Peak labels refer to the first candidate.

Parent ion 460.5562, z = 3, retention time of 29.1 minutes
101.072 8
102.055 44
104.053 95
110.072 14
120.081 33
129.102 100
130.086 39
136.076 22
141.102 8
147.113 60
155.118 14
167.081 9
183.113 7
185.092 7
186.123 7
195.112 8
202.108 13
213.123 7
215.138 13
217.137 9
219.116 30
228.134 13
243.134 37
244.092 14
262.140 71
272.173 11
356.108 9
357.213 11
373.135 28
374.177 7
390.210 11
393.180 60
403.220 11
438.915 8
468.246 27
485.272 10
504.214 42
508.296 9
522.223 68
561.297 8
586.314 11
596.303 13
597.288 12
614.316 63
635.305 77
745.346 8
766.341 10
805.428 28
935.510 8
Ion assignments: {"147.113": "y1", "262.140": "y2", "393.180": "y3", "522.223": "y4", "635.305": "y5", "766.341": "y6", "357.213": "b3", "485.272": "b4", "614.316": "b5", "129.102": "y1-H2O", "130.086": "y1-NH3", "504.214": "y4-H2O", "468.246": "b4-NH3", "596.303": "b5-H2O", "597.288": "b5-NH3", "215.138": "int. LE-CO", "243.134": "int. LE", "244.092": "int. DQ", "373.135": "int. DQE", "374.177": "int. EML", "101.072": "imm Q", "102.055": "imm E", "104.053": "imm M"}
Best hit: KIDQEMLEMDK
Reliability: firm, 99%
Elemental formula: C57H98N14O21S2
Calculated mass: 1378.6472 Da
Precursor mass error: -0.3 ppm
Backbone bonds with an ion: 8 of 10
Source protein: Protein EAP1 (EAP1, P36041)
Protein positions: 206-216
Precursor neutral mass: 1378.647 Da
Order taken from the database: K1-D3

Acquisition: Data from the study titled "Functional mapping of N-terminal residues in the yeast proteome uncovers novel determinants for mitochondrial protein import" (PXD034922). Sampled organism(s): Saccharomyces cerevisiae. Sample conditions: strain: BY4741; material: cells; genotype: ARD1-protein A tagged; treatment: bait Ard1p (NatA); extract: IgG affinity purification of translating ribosomes (sel-TRAP). Peptides were generated by digestion with trypsin. Precursors were fragmented using HCD; instrument: Q Exactive.